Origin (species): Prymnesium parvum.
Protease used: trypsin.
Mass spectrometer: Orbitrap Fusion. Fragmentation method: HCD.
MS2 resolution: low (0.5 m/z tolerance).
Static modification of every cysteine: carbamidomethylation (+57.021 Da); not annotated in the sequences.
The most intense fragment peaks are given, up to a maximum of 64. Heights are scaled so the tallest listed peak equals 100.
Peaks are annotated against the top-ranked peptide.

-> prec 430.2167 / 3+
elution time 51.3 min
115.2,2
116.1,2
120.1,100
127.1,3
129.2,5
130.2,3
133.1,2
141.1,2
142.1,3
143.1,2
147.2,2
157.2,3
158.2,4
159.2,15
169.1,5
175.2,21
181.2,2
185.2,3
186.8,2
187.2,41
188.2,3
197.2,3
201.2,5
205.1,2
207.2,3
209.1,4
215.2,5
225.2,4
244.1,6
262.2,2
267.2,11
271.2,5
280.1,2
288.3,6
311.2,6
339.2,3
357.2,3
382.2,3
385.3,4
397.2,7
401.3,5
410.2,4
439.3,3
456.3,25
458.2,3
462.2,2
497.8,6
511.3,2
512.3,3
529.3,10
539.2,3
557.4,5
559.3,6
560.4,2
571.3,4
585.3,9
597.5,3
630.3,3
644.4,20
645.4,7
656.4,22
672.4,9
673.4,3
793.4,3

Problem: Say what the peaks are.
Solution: y1 (175.2), y2 (288.3), y4 (456.3), y5 (585.3), y6 (656.4), y7 (793.4), y7^2 (397.2), y10^2 (497.8), y11^2 (571.3), y1-H2O (157.2), y1-NH3 (158.2), y2-NH3 (271.2), y4-NH3 (439.3), a2 (267.2), imm(F) (120.1)

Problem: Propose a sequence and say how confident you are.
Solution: FFGGSHAEPALR, almost certain

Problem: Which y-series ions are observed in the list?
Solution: y1, y2, y4, y5, y6, y7, y10 and y11.

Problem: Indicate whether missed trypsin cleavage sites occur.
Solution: None.